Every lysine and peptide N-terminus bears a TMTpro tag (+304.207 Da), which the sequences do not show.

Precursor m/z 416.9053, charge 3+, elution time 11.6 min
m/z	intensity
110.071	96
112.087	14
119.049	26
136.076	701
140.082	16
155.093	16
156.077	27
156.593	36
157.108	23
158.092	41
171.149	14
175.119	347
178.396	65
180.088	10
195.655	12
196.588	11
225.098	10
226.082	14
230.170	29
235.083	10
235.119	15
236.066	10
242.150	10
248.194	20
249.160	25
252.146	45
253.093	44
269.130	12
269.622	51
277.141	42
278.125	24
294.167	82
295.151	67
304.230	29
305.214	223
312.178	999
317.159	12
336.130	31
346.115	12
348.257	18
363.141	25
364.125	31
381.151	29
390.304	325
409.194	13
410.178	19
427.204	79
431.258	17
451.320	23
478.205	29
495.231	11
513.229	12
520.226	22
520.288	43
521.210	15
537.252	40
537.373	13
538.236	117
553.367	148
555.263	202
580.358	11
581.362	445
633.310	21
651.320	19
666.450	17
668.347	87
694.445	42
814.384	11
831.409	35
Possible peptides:
* LYLQDHR	0.99
Mods: only the fixed ones; Molecular formula: C50[13C]7H90N14[15N]2O15; Calculated mass: 1247.6947 Da; Intensity explained: 84%; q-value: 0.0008; Source protein: ARS-binding factor 2, mitochondrial (ABF2, Q02486); Measured neutral mass: 1247.694 Da; Specificity: one end was not made by the enzyme; Order taken from the database: none
Ions assigned:
175.119,y1
312.178,y2
156.593,y2 2+
427.204,y3
555.263,y4
668.347,y5
831.409,y6
581.362,b2
694.445,b3
157.108,y1-H2O
158.092,y1-NH3
294.167,y2-H2O
295.151,y2-NH3
409.194,y3-H2O
410.178,y3-NH3
537.252,y4-H2O
538.236,y4-NH3
269.130,y4-H2O 2+
269.622,y4-NH3 2+
651.320,y5-NH3
814.384,y6-NH3
390.304,a1
553.367,a2
666.450,a3
225.098,internal-DH-CO
242.150,internal-LQ
253.093,internal-DH
381.151,internal-QDH
110.071,imm H
112.087,imm R-NH3
136.076,imm Y
305.214,intact tag

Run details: The specimen is from Saccharomyces cerevisiae. Sample conditions: strain: W303; material: cells; genotype: wild type; medium: YEPD (yeast extract, peptone, glucose); method: TMT isobaric labelling. Enzyme: trypsin. Peptides were fragmented with HCD.